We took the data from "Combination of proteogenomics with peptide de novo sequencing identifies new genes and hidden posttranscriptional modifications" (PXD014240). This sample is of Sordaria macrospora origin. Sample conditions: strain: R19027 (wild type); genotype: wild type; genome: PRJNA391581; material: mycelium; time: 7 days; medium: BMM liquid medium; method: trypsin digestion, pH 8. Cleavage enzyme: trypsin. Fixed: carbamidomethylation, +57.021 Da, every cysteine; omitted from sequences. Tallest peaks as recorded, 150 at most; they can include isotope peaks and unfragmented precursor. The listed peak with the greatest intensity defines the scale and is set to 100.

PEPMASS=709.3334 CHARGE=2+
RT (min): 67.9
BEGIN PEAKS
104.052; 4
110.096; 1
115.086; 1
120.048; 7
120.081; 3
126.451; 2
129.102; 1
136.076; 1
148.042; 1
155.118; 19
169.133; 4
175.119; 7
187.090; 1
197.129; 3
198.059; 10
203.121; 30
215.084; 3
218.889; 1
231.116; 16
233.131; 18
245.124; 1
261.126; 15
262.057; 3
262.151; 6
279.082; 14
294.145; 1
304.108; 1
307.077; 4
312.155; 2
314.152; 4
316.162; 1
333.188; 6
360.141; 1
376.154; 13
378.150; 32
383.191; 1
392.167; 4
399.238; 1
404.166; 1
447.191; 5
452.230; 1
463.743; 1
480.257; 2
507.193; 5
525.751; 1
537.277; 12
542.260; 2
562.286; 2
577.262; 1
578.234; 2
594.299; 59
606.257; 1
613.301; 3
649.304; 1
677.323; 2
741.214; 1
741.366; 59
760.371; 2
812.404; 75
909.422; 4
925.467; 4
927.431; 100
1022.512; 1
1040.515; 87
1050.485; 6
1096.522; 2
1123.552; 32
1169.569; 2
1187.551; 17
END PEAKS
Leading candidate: VMM(+15.99)LDAFGGFASR, 99%
PTMs: oxidation on M3 | Formula: C62H96N16O18S2 | Monoisotopic mass: 1416.6530 Da | Precursor error: -0.5 ppm | Explained intensity: 87% | From protein: ABM domain-containing protein (SMACR_08212, A0A8S8ZF44) | Protein positions: 93-105 | Measured neutral mass: 1416.652 Da | Residues the ladder does not order: V1-M2
Peak labels:
927.431,y9
1040.515,y10
812.404,y8
594.299,y6
741.366,y7
1123.552,y11-CH4SO
378.150,b3
203.121,a2
233.131,int M(+15.99)L-CO
1187.551,y11
231.116,b2
261.126,int M(+15.99)L
279.082,int MM(+15.99)
376.154,int M(+15.99)LD
537.277,y5
175.119,y1
333.188,y3
262.151,y2
507.193,int MM(+15.99)LD
447.191,int M(+15.99)LDA
314.152,b3-CH4SO
392.167,int MM(+15.99)L
104.052,M immonium
909.422,y9-H2O
120.081,F immonium
613.301,b6-CH4SO
542.260,b5-CH4SO
480.257,y4
760.371,b7-CH4SO
316.162,y3-NH3
245.124,y2-NH3
1022.512,y10-H2O
606.257,b5
360.141,b3-H2O